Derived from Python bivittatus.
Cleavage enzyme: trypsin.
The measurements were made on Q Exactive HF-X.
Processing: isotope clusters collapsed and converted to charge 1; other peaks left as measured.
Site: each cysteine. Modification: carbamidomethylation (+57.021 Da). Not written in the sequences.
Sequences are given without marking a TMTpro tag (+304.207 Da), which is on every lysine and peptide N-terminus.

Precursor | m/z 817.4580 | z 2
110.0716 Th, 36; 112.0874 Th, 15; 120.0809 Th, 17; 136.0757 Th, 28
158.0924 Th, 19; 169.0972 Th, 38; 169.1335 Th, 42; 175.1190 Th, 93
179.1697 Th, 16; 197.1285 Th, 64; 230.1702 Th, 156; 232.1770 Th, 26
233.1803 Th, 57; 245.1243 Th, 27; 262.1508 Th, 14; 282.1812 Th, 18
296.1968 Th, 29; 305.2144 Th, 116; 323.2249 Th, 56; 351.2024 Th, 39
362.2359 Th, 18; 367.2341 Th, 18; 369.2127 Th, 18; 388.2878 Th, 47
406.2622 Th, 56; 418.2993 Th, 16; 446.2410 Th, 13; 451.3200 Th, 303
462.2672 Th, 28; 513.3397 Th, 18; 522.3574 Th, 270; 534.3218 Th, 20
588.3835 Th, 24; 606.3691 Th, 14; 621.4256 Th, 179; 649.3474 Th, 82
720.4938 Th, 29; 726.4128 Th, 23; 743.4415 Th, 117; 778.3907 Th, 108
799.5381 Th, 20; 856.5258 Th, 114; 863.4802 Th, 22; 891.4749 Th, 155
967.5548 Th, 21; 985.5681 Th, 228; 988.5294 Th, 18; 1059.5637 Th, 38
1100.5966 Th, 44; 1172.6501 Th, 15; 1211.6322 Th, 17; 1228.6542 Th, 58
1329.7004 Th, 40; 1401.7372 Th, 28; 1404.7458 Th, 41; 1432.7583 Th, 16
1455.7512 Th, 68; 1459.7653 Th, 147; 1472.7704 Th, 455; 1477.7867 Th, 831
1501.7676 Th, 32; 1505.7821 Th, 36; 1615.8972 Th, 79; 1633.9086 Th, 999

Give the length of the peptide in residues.
It has 12 residues.

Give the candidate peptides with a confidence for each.
TQDELPALSISR (confident, 99%)

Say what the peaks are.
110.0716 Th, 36 [unknown]; 112.0874 Th, 15 [immonium R-NH3]; 120.0809 Th, 17 [unknown]; 136.0757 Th, 28 [unknown]
158.0924 Th, 19 [y1-NH3]; 169.0972 Th, 38 [unknown]; 169.1335 Th, 42 [unknown]; 175.1190 Th, 93 [y1]
179.1697 Th, 16 [unknown]; 197.1285 Th, 64 [unknown]; 230.1702 Th, 156 [unknown]; 232.1770 Th, 26 [unknown]
233.1803 Th, 57 [unknown]; 245.1243 Th, 27 [y2-NH3]; 262.1508 Th, 14 [y2]; 282.1812 Th, 18 [internal-LPA]
296.1968 Th, 29 [unknown]; 305.2144 Th, 116 [cleaved tag]; 323.2249 Th, 56 [unknown]; 351.2024 Th, 39 [unknown]
362.2359 Th, 18 [unknown]; 367.2341 Th, 18 [unknown]; 369.2127 Th, 18 [internal-PALS]; 388.2878 Th, 47 [unknown]
406.2622 Th, 56 [b1]; 418.2993 Th, 16 [unknown]; 446.2410 Th, 13 [unknown]; 451.3200 Th, 303 [unknown]
462.2672 Th, 28 [y4]; 513.3397 Th, 18 [unknown]; 522.3574 Th, 270 [unknown]; 534.3218 Th, 20 [b2]
588.3835 Th, 24 [unknown]; 606.3691 Th, 14 [unknown]; 621.4256 Th, 179 [unknown]; 649.3474 Th, 82 [b3]
720.4938 Th, 29 [unknown]; 726.4128 Th, 23 [y7-NH3]; 743.4415 Th, 117 [y7]; 778.3907 Th, 108 [b4]
799.5381 Th, 20 [unknown]; 856.5258 Th, 114 [y8]; 863.4802 Th, 22 [a5]; 891.4749 Th, 155 [b5]
967.5548 Th, 21 [y9-H2O]; 985.5681 Th, 228 [y9]; 988.5294 Th, 18 [b6]; 1059.5637 Th, 38 [b7]
1100.5966 Th, 44 [y10]; 1172.6501 Th, 15 [b8]; 1211.6322 Th, 17 [y11-NH3]; 1228.6542 Th, 58 [y11]
1329.7004 Th, 40 [unknown]; 1401.7372 Th, 28 [unknown]; 1404.7458 Th, 41 [unknown]; 1432.7583 Th, 16 [unknown]
1455.7512 Th, 68 [unknown]; 1459.7653 Th, 147 [unknown]; 1472.7704 Th, 455 [unknown]; 1477.7867 Th, 831 [unknown]
1501.7676 Th, 32 [unknown]; 1505.7821 Th, 36 [unknown]; 1615.8972 Th, 79 [unknown]; 1633.9086 Th, 999 [prec]

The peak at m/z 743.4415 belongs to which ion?
m/z 743.4415 represents y7, namely the last 7 residues (PALSISR), charge 1+.

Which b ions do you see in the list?
b1, b2, b3, b4, b5, b6, b7 and b8.

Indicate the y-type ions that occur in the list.
y1, y2, y4, y7, y8, y9, y10 and y11.

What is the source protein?
26S proteasome regulatory subunit 6B (PSMC4, A0A9F2R0A0), residues 11 to 22.